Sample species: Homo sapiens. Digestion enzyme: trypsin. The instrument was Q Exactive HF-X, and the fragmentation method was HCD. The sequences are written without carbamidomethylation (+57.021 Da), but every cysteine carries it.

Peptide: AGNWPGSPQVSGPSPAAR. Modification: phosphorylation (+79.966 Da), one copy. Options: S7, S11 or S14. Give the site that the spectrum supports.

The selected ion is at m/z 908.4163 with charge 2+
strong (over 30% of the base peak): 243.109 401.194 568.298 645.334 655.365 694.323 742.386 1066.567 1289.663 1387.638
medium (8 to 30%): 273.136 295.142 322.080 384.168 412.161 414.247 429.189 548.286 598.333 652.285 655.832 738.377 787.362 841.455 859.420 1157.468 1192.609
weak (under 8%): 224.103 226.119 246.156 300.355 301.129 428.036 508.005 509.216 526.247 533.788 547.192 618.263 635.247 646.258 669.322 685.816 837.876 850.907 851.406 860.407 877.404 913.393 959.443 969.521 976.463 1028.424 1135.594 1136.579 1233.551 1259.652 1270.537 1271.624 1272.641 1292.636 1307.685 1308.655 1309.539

Ion evidence (y8 at 742.386, y9 at 841.455 and y11 at 1066.567) fits S7, not S11. The evidence from y8 at 742.386, y9 at 841.455 and y11 at 1066.567 fits S7 and not S14. S7 is the site: AGNWPGS(ph)PQVSGPSPAAR.

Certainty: 0.99
Fragment matches: 246.156 y2; 414.247 y4; 598.333 y6; 742.386 y8; 841.455 y9; 969.521 y10; 1066.567 y11; 533.788 y11^2+; 1387.638 y14; 694.323 y14^2+; 787.362 y15^2+; 243.109 b3; 429.189 b4; 526.247 b5; 1135.594 y12-H3PO4; 568.298 y12-H3PO4^2+; 1192.609 y13-H3PO4; 1289.663 y14-H3PO4; 645.334 y14-H3PO4^2+; 685.816 y14-NH3^2+; 738.377 y15-H3PO4^2+; 412.161 b4-NH3; 509.216 b5-NH3; 652.285 b7-H3PO4; 877.404 b9-H3PO4; 976.463 b10-H3PO4; 401.194 a4; 859.420 parent-H3PO4^2+; 226.119 internal PQ; 273.136 internal NW-CO; 301.129 internal NW; 322.080 internal PGS(ph); 547.192 internal PGS(ph)PQ; 646.258 internal PGS(ph)PQV